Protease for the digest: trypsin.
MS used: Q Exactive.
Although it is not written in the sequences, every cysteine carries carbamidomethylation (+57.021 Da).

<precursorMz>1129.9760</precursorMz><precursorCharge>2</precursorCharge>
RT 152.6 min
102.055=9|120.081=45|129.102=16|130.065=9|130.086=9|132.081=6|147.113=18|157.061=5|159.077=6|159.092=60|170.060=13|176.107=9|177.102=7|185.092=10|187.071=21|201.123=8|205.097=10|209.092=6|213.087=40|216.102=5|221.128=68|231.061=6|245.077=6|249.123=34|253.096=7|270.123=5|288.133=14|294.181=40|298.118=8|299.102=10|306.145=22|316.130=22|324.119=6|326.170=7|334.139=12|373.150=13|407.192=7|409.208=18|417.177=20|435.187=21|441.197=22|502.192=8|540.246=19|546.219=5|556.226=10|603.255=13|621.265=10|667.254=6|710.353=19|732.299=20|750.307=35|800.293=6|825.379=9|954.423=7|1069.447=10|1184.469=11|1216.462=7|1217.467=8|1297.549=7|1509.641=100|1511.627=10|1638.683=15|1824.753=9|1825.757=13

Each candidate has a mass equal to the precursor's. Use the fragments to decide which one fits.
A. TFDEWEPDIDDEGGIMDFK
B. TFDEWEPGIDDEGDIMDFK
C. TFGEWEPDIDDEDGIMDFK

Option C.

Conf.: 99%
Labelled peaks: 102.055 = imm E, 120.081 = imm F, 129.102 = y1-18, 130.086 = y1-17, 147.113 = y1, 159.077 = int GE-28, 159.092 = imm W, 177.102 = int FG-28, 185.092 = int PD-28, 187.071 = int GE, 205.097 = int FG, 213.087 = int PD, 221.128 = a2, 231.061 = int DD, 245.077 = int DE, 249.123 = b2, 288.133 = b3-18, 294.181 = y2, 298.118 = int EW-18, 306.145 = b3, 316.130 = int EW, 326.170 = int PDI, 334.139 = int FGE, 373.150 = int GEW, 407.192 = a4, 409.208 = y3, 417.177 = b4-18, 435.187 = b4, 441.197 = int PDID, 502.192 = int GEWE, 540.246 = y4, 556.226 = int PDIDD, 603.255 = b5-18, 621.265 = b5, 710.353 = y6, 732.299 = b6-18, 750.307 = b6, 825.379 = y7, 954.423 = y8, 1069.447 = y9, 1184.469 = y10, 1297.549 = y11, 1509.641 = y13, 1638.683 = y14, 1824.753 = y15, 1825.757 = y15 13C